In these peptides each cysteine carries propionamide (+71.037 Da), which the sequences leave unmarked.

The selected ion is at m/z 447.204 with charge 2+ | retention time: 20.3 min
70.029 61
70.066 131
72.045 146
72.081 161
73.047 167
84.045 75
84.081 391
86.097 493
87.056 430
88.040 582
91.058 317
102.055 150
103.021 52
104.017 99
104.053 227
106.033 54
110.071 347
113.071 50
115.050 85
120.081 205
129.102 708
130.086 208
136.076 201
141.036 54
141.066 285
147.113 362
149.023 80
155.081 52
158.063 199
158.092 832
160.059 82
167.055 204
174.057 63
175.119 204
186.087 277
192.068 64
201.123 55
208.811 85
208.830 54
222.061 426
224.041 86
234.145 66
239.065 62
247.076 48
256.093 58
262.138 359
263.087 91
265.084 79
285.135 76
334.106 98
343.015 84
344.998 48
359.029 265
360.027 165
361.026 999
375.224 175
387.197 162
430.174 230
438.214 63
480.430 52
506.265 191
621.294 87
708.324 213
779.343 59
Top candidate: NASDMIDK [very high]
Elemental formula: C35H60N10O15S | Organism: Mus musculus | Order not shown by the fragments: N1-A2
Assigned peaks:
y1: 147.113
y2: 262.138
y3: 375.224
y4: 506.265
y5: 621.294
y6: 708.324
b2: 186.087
y1-H2O: 129.102
y1-NH3: 130.086
b3-NH3: 256.093
a1: 87.056
a2: 158.092
int SDM: 334.106
immonium K-NH3: 84.081
immonium L/I: 86.097
immonium D: 88.040
immonium M: 104.053

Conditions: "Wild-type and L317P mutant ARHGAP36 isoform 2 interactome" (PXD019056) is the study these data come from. Origin (species): Mus musculus. The study asks which proteins preferentially bind active ARHGAP36 isoform 2, a Gli-activating GAP-like protein. NIH-3T3 fibroblasts were retrovirally transduced with LAP-tagged wild-type or inactive L317P mutant ARHGAP36, and interactors were isolated by tandem affinity purification and compared by spectral counting. The sample: strain: NIH-3T3; material: fibroblast cells; treatment: retroviral transduction of ARHGAP36-LAP; time: 24 hours after transduction; medium: DMEM with 10% calf serum; extract: LAP tandem affinity purification (anti-GFP and S-protein beads), on-bead digest. Peptides were generated by digestion with trypsin.